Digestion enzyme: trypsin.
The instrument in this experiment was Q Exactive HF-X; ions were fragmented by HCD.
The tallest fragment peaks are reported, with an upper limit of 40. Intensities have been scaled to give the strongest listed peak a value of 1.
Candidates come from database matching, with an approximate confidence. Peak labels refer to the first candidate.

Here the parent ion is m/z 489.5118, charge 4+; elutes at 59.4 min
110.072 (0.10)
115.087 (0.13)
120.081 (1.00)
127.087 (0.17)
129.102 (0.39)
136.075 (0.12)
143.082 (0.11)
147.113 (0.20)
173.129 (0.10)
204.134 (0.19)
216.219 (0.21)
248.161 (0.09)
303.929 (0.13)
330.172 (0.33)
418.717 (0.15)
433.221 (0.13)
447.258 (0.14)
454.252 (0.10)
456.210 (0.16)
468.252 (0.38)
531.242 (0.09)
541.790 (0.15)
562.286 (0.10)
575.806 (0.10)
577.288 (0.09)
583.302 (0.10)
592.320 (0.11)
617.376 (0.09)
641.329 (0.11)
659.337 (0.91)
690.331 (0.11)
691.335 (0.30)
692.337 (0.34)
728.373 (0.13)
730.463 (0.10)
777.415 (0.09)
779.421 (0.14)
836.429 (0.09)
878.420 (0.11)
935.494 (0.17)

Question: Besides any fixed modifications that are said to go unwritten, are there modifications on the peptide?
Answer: Negative.

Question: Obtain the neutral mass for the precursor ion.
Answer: With 1.00728 as the proton mass, (m/z − 1.00728) × 4 = 1954.018 Da.

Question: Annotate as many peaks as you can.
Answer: imm(H) (110.072), imm(F) (120.081), y1-H2O (129.102), y1 (147.113), y2 (204.134), y6^2 (330.172), b8^2 (418.717), y4 (447.258), int PDKD (456.210), b9^2 (468.252), b10^2 (541.790), y5 (562.286), b11-H2O^2 (583.302), y6-H2O (641.329), y6 (659.337), b8 (836.429), b9 (935.494)

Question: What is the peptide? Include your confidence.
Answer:
1. KEGHEVVGVFTIPDKDGK 0.99